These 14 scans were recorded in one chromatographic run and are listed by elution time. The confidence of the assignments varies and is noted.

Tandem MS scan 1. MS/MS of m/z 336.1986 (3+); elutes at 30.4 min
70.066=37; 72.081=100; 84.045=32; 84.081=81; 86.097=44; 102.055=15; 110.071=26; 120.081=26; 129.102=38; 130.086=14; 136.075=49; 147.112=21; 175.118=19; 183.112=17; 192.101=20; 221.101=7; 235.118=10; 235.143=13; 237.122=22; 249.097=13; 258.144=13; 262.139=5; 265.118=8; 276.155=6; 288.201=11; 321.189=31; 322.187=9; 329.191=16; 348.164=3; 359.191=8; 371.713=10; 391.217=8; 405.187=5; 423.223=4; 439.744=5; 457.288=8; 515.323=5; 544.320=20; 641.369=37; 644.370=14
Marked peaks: imm. P 70.066; imm. E-H2O 84.045; imm. K-NH3 84.081; imm. L/I 86.097; imm. E 102.055; imm. H 110.071; y1 175.118; y2 288.201; y6++ 391.217; y7++ 439.744; y4 515.323; y5 644.370
Top hit: KPHENILR
How sure: very strong, 99%
Could also be: none
Backbone bonds with an ion: 6 of 7 | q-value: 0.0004

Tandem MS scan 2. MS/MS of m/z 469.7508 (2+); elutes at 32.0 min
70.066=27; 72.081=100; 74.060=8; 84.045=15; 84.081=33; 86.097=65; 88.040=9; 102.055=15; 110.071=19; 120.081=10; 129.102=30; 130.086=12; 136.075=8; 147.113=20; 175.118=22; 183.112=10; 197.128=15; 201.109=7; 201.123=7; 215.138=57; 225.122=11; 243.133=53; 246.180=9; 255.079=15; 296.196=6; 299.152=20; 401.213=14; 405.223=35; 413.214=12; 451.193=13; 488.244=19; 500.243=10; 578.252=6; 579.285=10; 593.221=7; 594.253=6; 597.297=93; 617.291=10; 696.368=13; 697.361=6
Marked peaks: imm. P 70.066; imm. V 72.081; imm. E-H2O 84.045; imm. K-NH3 84.081; imm. L/I 86.097; a1 102.055; imm. H 110.071; y1-H2O 129.102; y1-NH3 130.086; y1 147.113; internal VP 197.128; a2 215.138; b2-H2O 225.122; b2 243.133; y5++ 299.152; y3 413.214; internal PSHE 451.193; y4 500.243; y5-H2O 579.285; y5 597.297; y6 696.368
Top hit: ELVPSHEK
How sure: very strong, 99%
Could also be: none
Backbone bonds with an ion: 5 of 7 | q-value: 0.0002

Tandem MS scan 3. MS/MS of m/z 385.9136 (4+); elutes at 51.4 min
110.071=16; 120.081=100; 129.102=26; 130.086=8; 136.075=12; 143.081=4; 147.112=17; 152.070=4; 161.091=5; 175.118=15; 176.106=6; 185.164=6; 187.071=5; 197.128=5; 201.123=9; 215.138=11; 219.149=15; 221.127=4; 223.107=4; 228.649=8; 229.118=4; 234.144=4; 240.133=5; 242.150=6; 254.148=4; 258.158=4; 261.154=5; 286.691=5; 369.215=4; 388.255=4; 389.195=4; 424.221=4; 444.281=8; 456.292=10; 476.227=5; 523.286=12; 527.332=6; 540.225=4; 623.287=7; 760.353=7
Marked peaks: imm. H 110.071; imm. F 120.081; y1 175.118; a2 221.127; y3-CH4SO 389.195; y4-CH4SO 476.227; y4 540.225; y6-CH4SO 760.353
Top hit: FTSDEHHFSM[Oxidation]MR
How sure: very weak, 35%
Could also be: FTSDEHHFSMM[Oxidation]R [very weak, 25%]
The doubt is over which residue is modified.

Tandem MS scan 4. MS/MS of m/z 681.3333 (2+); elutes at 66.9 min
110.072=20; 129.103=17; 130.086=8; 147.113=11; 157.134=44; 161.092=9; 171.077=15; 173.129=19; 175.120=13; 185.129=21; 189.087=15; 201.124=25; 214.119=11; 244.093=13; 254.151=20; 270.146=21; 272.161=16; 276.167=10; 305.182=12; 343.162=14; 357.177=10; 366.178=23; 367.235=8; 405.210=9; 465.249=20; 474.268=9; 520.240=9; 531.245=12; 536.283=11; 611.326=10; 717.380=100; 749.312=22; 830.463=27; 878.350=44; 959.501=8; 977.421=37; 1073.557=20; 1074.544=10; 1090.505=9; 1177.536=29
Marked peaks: a2 157.134; y1 175.120; b2 185.129; b3-H2O 254.151; b3 272.161; y2 276.167; internal VEN 343.162; b4-H2O 367.235; y3 405.210; y4 520.240; y6 749.312; y7 878.350; y8 977.421; y9 1090.505; y10 1177.536
Top hit: AISLVENDDETR
How sure: very strong, 99%
Could also be: none
Backbone bonds with an ion: 9 of 11 | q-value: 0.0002
Further peaks fit a co-eluting peptide: STVNEIPESVASK (2+, m/z 680.86): y1 147.113; b2 189.087; y3 305.182; b5 531.245; y7 717.380; y8 830.463; y9 959.501; y10 1073.557

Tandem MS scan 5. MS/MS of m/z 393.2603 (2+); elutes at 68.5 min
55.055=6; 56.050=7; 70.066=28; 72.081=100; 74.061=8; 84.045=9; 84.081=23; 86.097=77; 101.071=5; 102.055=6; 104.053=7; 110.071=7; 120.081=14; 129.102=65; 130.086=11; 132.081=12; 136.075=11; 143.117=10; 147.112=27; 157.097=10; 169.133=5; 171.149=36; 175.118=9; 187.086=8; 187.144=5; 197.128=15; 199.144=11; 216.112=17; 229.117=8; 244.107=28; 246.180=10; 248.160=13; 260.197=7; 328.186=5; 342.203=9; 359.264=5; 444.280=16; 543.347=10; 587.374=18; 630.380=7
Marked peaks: imm. V 72.081; imm. E-H2O 84.045; imm. K-NH3 84.081; imm. L/I 86.097; imm. E 102.055; y1-H2O 129.102; y1-NH3 130.086; y1 147.112; a2 171.149; b2 199.144; internal VE 229.117; y2 246.180; internal VVE 328.186; internal VEI 342.203; y3 359.264; y5 587.374
Top hit: VVVEIVK
How sure: strong, 95%
Could also be: none
Backbone bonds with an ion: 4 of 6 | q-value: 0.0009

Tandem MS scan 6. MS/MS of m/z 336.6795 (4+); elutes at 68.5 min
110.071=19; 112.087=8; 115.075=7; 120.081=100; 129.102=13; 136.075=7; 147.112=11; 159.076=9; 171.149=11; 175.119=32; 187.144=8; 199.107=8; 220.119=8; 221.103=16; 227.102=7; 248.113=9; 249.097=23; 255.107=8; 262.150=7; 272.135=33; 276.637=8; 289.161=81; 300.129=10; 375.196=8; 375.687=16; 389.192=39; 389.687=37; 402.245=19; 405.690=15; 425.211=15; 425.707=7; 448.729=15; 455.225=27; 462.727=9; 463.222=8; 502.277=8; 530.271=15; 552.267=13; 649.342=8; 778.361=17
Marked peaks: imm. H 110.071; imm. R-NH3 112.087; imm. F 120.081; y1 175.119; internal PE-CO 199.107; internal PE 227.102; b2-H2O 248.113; b2-NH3 249.097; y2-NH3 272.135; b4-NH3++ 276.637; y2 289.161; b6-H2O++ 389.192; b6-NH3++ 389.687; y3 402.245; b7-H2O++ 462.727; b7-NH3++ 463.222; internal FRPE 530.271; b4-NH3 552.267; b6-NH3 778.361
Top hit: QHFRPEFLNR
How sure: strong, 90%
Could also be: none
Backbone bonds with an ion: 3 of 9 | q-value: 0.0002

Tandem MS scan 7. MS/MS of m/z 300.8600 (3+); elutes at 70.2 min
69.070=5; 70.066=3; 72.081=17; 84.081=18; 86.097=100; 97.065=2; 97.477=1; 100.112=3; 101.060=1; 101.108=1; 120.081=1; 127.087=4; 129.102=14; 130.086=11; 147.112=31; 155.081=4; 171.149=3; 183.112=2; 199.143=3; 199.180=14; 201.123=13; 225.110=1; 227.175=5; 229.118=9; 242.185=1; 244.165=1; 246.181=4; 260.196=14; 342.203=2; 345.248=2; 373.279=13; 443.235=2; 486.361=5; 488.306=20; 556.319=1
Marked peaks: imm. V 72.081; imm. K-NH3 84.081; imm. L/I 86.097; a1 101.108; y1-H2O 129.102; y1-NH3 130.086; y1 147.112; internal VV-CO 171.149; internal VV 199.143; y2 246.181; y3 345.248; b4 443.235; b5 556.319
Top hit: KWAGLVVK
How sure: very strong, 98%
Could also be: none
Backbone bonds with an ion: 4 of 7 | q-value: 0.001

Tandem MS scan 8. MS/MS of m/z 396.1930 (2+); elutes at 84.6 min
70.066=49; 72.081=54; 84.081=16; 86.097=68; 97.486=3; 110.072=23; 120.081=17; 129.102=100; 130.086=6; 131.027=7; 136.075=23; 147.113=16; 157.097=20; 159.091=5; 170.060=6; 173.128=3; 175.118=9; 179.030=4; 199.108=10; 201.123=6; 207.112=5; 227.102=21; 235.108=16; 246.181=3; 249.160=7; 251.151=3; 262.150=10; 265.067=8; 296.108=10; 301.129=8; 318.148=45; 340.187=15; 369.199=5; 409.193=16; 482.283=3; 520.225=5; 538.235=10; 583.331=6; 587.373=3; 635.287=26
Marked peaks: imm. P 70.066; imm. V 72.081; imm. K-NH3 84.081; imm. L/I 86.097; a2 129.102; y1-NH3 130.086; y1 147.113; b2 157.097; internal PE-CO 199.108; internal PE 227.102; y2 296.108; y5++ 318.148; internal PEL 340.187; y3 409.193; y4-H2O 520.225; y4 538.235; y5 635.287
Top hit: GVPELC[Methylthio]K
How sure: very strong, 99%
Could also be: none
Backbone bonds with an ion: 5 of 6 | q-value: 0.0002

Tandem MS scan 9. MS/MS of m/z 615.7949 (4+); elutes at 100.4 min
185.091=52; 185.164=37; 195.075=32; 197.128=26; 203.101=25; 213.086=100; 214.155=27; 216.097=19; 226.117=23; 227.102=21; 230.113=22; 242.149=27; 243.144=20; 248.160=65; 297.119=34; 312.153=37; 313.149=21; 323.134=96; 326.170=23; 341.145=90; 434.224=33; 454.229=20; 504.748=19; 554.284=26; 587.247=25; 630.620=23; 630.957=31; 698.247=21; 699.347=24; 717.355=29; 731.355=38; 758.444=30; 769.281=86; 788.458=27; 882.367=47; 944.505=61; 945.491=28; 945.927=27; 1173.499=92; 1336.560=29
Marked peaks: internal VP 197.128; a2 203.101; b2-H2O 213.086; internal QI-CO 214.155; internal TQ 230.113; internal QI 242.149; internal NK 243.144; y2 248.160; internal VPD 312.153; b3-H2O 341.145; y4 434.224; b4-H2O 454.229; b5-NH3 554.284; y11++ 587.247; y17+++ 630.620; y17+++ 13C 630.957; y6 698.247; internal PDVNKY 717.355; y7 769.281; y8 882.367; y11 1173.499; y12 1336.560
Top hit: ETQIVPDVNKYPGHIAC[Methylthio]DGETK
How sure: strong, 90%
Could also be: none
Backbone bonds with an ion: 8 of 21 | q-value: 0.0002

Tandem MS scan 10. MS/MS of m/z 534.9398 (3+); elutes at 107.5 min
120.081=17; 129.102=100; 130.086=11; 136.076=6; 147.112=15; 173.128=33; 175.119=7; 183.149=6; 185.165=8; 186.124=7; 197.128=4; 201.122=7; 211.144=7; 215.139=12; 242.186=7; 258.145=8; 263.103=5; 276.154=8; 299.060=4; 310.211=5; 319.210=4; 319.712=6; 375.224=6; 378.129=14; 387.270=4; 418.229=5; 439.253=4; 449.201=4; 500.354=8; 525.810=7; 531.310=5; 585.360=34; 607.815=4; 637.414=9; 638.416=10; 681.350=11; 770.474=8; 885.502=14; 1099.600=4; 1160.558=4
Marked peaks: y1-H2O 129.102; y1-NH3 130.086; y1 147.112; a2 173.128; b2 201.122; y2-H2O 242.186; y10 1160.558
Top hit: SIEISDDMHTLTIK
How sure: weak, 60%
Could also be: none

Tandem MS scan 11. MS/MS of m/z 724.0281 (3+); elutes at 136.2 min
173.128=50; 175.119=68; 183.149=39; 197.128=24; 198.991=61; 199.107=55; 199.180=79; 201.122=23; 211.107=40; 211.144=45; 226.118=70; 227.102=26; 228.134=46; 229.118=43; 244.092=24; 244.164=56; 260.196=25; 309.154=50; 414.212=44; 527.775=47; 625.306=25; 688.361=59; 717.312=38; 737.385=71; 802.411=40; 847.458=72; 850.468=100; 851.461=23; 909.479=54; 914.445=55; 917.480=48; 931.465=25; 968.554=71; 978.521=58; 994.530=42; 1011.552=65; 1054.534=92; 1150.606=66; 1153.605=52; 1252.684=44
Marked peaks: y12++ 688.361; y6 737.385; y7 850.468; y8 978.521; y10 1150.606
Top hit: STDNYTLPQTAQLNSFLEK
How sure: strong, 90%
Could also be: none
Backbone bonds with an ion: 5 of 18 | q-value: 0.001

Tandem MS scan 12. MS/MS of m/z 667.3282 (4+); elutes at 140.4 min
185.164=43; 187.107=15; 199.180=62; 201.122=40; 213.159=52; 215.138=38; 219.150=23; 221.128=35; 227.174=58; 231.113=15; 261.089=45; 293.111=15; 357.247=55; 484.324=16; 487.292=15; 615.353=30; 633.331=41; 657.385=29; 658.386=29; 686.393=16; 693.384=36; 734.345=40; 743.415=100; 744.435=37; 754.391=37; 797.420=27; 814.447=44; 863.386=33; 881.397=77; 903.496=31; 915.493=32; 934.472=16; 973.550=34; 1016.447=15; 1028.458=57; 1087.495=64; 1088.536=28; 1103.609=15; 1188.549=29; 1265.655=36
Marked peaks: a2 201.122; y3 357.247; y10++ 633.331; b7-H2O 734.345; y12++ 754.391; b8-H2O 863.386; b8 881.397; y8 973.550; b9 1028.458; y10 1265.655
Top hit: VEHGDLTEFMEIYETQLHHPIK
How sure: strong, 90%
Could also be: none
Backbone bonds with an ion: 6 of 21 | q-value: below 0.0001

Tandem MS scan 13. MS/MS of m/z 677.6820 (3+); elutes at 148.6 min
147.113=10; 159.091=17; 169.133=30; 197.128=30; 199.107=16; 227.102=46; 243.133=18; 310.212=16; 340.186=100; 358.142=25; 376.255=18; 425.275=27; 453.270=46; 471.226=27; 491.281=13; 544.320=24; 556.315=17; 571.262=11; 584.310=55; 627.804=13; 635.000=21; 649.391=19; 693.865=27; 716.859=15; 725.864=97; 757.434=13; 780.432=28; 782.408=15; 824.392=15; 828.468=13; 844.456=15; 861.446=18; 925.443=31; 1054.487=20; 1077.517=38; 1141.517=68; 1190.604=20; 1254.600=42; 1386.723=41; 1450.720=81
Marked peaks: imm. W 159.091; y5 544.320; y7 757.434; y8 828.468
Top hit: EGFATVPDVTWANVGALQR
How sure: weak, 60%
Could also be: none

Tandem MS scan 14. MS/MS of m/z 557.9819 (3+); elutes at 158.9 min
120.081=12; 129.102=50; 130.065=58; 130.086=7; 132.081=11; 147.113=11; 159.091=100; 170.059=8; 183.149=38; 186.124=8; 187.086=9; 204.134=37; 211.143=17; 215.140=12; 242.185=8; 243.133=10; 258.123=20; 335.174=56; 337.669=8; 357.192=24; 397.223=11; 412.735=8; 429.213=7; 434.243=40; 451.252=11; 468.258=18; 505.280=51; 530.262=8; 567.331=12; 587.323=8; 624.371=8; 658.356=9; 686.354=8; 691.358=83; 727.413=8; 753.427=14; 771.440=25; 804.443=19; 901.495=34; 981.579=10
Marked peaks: y1-H2O 129.102; y1-NH3 130.086; y1 147.113; imm. W 159.091; internal PL-CO 183.149; y2-H2O 186.124; y2 204.134; internal PL 211.143; internal LE-CO 215.140; b2 242.185; internal LE 243.133; internal WA 258.123; y3 335.174; y6-NH3++ 337.669; internal WAV 357.192; internal PLW 397.223; internal LEW 429.213; y4 434.243; y8++ 451.252; internal PLWA 468.258; y5 505.280; internal LEWT 530.262; internal PLWAV 567.331; y6 691.358; b6-H2O 753.427; b6 771.440; y7 804.443; y8 901.495; b8 981.579
Top hit: IKLEWTPLWAVMGK
How sure: very strong, 99%
Could also be: none
Backbone bonds with an ion: 9 of 13 | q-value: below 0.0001

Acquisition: Sample organism: Saccharomyces cerevisiae. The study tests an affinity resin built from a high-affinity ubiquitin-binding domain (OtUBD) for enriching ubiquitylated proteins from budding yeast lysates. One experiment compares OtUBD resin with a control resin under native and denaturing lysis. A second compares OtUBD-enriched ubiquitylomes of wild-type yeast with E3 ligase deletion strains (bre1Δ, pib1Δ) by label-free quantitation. Sample conditions: material: whole cell lysate, affinity pulldown eluate; medium: YPD; time: mid-exponential phase. The protease here was trypsin. The peptides were measured on Q Exactive.